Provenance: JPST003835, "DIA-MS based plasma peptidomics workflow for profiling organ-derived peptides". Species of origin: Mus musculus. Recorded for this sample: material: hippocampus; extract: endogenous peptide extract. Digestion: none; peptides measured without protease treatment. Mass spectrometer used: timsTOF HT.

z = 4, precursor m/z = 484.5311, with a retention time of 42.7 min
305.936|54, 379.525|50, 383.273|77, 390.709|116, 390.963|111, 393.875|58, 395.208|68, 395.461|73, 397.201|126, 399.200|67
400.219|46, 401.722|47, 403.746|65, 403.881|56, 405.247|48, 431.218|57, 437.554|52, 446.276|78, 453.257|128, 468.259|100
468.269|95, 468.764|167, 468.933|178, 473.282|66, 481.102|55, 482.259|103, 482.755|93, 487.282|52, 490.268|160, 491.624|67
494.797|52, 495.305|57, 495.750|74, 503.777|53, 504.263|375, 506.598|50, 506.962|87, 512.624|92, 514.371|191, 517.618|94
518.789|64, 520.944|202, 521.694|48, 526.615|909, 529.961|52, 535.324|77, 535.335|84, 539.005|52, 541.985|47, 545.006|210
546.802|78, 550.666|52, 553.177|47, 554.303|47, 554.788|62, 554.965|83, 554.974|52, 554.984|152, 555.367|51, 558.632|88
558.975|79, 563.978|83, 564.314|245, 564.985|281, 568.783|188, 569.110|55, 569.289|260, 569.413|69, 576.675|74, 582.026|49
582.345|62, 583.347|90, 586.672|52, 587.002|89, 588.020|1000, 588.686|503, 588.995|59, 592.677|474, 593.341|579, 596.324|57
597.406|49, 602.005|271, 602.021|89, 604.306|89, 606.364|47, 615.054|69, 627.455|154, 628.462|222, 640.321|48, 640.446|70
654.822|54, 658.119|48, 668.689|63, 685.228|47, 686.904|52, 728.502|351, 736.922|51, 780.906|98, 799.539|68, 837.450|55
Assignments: 514.37 y4 | 627.46 y5 | 728.50 y6 | 799.54 y7 | 545.01 y14^3+ | 588.02 y15^3+ | 400.22 b6^2+ | 504.26 b8^2+ | 568.78 b9^2+ | 379.53 b9^3+ | 604.31 b10^2+ | 654.82 b11^2+ | 526.62 b13^3+ | 564.31 b14^3+ | 602.01 b15^3+ | 495.75 b8-NH3^2+ | 780.91 b13-NH3^2+ | 837.45 b14-NH3^2+ | 569.29 b9^2+ isotope
Proposed peptides:
- (+42.01)-MEALRRAHEATLRLLL 99%
Modifications: acetylation on the N-terminus
Molecular formula: C84H147N27O23S
Order taken from the database: A3-R6, A7-H8